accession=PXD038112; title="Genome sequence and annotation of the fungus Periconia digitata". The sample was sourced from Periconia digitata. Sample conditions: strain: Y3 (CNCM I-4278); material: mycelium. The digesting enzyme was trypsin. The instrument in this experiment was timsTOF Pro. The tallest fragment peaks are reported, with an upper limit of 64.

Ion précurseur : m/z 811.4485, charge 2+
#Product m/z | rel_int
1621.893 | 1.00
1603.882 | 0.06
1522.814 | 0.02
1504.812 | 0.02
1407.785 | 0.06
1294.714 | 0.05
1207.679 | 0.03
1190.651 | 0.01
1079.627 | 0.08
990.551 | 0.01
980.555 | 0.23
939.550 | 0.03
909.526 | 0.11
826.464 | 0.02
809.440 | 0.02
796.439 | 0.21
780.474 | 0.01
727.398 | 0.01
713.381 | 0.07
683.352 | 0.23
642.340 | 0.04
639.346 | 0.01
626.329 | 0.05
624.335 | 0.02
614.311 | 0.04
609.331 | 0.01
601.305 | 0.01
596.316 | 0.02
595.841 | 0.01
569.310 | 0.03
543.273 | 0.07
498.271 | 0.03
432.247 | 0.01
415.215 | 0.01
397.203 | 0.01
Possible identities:
* VDLSQVAILGGHSVAR (0.99)
PTMs: none
Calculated monoisotopic mass: 1620.8948 Da
Cleavages seen: 13 of 15
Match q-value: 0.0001
Protein: Fumarate reductase (PDIGIT_LOCUS13751, A0A9W4UTA1)
Position in protein: 175-190
Taxon: Periconia digitata
Peptide ends: one end was not made by the enzyme
Peak identities:
ion	m/z
p	1621.893
y(10)	980.555
y(7)	683.352
y(8)	796.439
y(9)	909.526
y(11)	1079.627
b(7)	713.381
b(5)	543.273
y(14)	1407.785
y(6)	626.329
y(13)	1294.714
b(6)	642.340
y(12)	1207.679
b(9)	939.550
y(5)	569.310
b(6)-18	624.335
b(8)	826.464
b(8)-17	809.440
y(15)	1522.814
y(15)-18	1504.812
b(4)	415.215
b(12)	1190.651
y(12)-17(2+)	595.841
y(4)	432.247
b(4)-18	397.203
b(13)(2+)	639.346